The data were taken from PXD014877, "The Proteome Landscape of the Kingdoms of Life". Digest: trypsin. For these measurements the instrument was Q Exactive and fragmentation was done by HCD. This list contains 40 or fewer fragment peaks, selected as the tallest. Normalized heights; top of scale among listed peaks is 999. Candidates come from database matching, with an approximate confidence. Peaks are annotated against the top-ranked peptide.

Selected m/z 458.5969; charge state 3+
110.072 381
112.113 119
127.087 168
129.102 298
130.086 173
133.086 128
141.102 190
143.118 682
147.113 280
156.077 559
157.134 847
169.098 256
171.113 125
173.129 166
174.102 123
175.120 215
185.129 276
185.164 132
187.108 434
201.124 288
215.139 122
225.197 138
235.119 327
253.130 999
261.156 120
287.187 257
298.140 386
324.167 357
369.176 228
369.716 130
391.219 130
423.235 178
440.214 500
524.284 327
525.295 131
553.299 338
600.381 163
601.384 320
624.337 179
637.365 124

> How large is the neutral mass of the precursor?
Using (m/z − 1.00728) × 3, the mass is 1372.769 Da.

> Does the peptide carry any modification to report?
Modifications to report: none.

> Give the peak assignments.
253.130 y2; 157.134 a2; 143.118 internal VA-CO; 156.077 y1; 440.214 internal PAEAA; 298.140 internal PAE; 110.072 H immonium; 324.167 y3; 553.299 b6; 235.119 y2-H2O; 524.284 y5; 201.124 internal TV; 185.129 b2; 169.098 internal PA; 369.176 internal PAEA; 141.102 internal PA-CO; 624.337 b7; 423.235 y4; 173.129 internal TV-CO; 171.113 internal VA; 637.365 y6; 215.139 internal LT

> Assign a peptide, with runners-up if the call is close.
ALPAEAAILTVAPH (confidence 0.99)

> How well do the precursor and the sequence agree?
Referenced to the computed m/z of 458.5978, the error is -1.9 ppm.